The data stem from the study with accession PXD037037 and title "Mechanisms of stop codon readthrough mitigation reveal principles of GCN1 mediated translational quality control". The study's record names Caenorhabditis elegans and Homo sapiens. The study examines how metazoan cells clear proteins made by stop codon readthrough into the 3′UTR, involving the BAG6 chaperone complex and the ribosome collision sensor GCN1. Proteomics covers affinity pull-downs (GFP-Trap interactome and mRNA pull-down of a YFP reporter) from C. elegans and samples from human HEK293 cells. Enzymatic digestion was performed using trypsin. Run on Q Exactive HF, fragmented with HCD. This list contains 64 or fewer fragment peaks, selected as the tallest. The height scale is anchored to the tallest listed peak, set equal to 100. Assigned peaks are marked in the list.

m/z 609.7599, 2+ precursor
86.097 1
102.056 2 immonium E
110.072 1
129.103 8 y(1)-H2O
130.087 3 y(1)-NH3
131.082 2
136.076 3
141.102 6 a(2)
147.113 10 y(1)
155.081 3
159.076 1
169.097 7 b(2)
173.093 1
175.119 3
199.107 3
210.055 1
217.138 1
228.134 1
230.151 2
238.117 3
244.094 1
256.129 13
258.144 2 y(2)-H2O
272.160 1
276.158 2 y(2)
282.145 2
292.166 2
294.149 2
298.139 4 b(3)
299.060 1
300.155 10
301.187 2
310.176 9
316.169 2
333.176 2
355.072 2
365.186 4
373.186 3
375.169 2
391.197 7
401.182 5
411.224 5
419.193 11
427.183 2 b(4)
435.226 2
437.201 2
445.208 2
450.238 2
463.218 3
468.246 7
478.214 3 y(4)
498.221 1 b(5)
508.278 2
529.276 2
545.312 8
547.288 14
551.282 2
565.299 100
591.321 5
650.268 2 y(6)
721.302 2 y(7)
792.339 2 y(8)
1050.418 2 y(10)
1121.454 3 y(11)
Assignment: PAEEAAGDSDEK
Probability correct: 99%
Alternatives: n/a
Chemical formula: C48H75N13O24
Monoisotopic mass: 1217.5048 Da
Precursor error: +0.4 ppm
Backbone bonds with an ion: 9 of 11
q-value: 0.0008
Species: Caenorhabditis elegans
Residues whose order the peaks leave open: G7-D8, S9-D10